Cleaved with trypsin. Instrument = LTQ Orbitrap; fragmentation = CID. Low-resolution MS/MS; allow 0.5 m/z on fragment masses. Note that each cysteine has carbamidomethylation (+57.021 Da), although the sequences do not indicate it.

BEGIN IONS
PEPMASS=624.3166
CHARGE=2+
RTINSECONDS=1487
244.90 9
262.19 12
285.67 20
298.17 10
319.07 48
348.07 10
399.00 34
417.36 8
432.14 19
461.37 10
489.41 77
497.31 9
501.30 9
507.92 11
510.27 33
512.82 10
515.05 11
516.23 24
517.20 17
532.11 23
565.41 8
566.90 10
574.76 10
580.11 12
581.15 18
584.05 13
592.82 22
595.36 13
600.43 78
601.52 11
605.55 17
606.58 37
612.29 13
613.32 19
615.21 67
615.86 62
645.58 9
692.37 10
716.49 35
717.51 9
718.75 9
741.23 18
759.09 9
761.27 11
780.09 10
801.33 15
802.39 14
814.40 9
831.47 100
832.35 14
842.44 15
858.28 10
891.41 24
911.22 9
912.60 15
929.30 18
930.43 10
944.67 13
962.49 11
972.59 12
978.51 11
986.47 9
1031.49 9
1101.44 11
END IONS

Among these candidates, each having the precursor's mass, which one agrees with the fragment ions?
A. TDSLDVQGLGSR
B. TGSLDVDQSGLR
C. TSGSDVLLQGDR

A

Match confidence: 0.99
Identified fragments: y(2) 262.19, y(3) 319.07, y(4) 432.14, y(5) 489.41, y(7) 716.49, y(8) 831.47, y(10) 1031.49, y(10) 2+ 516.23, b(5) 532.11, b(7) 759.09, b(9) 929.30, b(10) 986.47, b(4)-H2O 399.00, b(7)-H2O 741.23, parent-H2O 2+ 615.21, y(7) iso1 717.51, y(8) iso1 832.35, b(9) iso1 930.43